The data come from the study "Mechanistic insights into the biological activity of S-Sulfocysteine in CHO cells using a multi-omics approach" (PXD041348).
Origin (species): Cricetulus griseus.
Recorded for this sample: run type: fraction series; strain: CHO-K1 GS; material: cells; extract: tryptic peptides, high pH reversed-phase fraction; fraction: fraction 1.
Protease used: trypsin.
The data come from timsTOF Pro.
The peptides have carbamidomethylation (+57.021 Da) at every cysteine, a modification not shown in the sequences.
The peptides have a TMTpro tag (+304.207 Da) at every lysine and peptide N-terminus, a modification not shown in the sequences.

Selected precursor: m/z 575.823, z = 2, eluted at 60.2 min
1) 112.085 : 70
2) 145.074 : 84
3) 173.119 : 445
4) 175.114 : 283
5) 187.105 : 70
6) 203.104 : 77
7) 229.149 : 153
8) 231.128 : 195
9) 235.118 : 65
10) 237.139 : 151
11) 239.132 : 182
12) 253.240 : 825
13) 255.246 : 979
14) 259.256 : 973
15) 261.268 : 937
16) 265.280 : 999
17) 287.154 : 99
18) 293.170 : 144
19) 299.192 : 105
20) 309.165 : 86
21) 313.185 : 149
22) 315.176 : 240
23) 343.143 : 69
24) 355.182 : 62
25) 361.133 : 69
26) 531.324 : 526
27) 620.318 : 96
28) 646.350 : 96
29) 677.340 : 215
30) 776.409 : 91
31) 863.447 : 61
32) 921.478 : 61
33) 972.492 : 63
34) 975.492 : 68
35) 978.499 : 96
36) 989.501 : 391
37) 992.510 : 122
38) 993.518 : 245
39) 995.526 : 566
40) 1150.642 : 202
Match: AEDGVSLR (90%)
Modifications: only the fixed ones | Molecular formula: C42[13C]7H84N12[15N]2O17 | Explained intensity: 13% | Bonds covered: 5 of 7 | Neutral mass: 1149.631 Da
Fragment annotation: 112.09 imm. R-NH3 | 531.32 y(5)+ | 620.32 b(3)+ | 646.35 y(6)+ | 677.34 b(4)+ | 776.41 b(5)+ | 863.45 b(6)+ | 1150.64 precursor+